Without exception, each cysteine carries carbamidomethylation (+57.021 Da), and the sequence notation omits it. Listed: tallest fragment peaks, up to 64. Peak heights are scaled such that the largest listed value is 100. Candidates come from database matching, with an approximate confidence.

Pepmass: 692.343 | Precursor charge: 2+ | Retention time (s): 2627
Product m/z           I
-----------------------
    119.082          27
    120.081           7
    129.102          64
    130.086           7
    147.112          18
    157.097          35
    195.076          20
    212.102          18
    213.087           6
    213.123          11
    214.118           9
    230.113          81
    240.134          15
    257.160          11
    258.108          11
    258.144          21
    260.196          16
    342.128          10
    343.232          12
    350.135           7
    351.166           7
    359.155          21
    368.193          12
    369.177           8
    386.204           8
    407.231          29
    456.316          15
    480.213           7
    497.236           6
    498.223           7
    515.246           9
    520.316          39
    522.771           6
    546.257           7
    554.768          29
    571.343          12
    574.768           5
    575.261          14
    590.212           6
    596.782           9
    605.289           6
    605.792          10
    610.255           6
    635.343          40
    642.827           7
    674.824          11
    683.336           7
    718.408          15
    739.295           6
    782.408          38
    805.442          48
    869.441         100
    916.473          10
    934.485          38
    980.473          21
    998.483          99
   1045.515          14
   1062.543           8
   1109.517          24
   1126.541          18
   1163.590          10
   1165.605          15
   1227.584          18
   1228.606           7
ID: GVTQESFDLM(ox)IK - very high
Molecular formula: C60H98N14O21S
Monoisotopic mass: 1382.6752 Da
Source protein: Geminin (GMNN, O75496)
Position in protein: 80-91
Species: Homo sapiens
Neutral mass: 1382.671 Da
What each peak is: 120.081 [immonium F]; 129.102 [a2+]; 130.086 [y1-NH3+]; 147.112 [y1+]; 157.097 [b2+]; 212.102 [internal TQ-H2O]; 230.113 [internal TQ]; 240.134 [b3-H2O+]; 258.108 [internal QE]; 258.144 [b3+]; 260.196 [y2+]; 343.232 [y3-CH4SO+]; 350.135 [internal SFD]; 359.155 [internal TQE]; 368.193 [b4-H2O+]; 369.177 [b4-NH3+]; 386.204 [b4+]; 407.231 [y3+]; 456.316 [y4-CH4SO+]; 497.236 [b5-H2O+]; 498.223 [b5-NH3+]; 515.246 [b5+]; 520.316 [y4+]; 554.768 [y9-H2O++]; 571.343 [y5-CH4SO+]; 605.289 [y10-H2O++]; 635.343 [y5+]; 683.336 [precursor-H2O++]; 718.408 [y6-CH4SO+]; 782.408 [y6+]; 805.442 [y7-CH4SO+]; 869.441 [y7+]; 934.485 [y8-CH4SO+]; 980.473 [y8-H2O+]; 998.483 [y8+]; 1062.543 [y9-CH4SO+]; 1109.517 [y9-NH3+]; 1126.541 [y9+]; 1163.590 [y10-CH4SO+]; 1227.584 [y10+]

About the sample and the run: Species: Homo sapiens. The peptide ions were fragmented by HCD.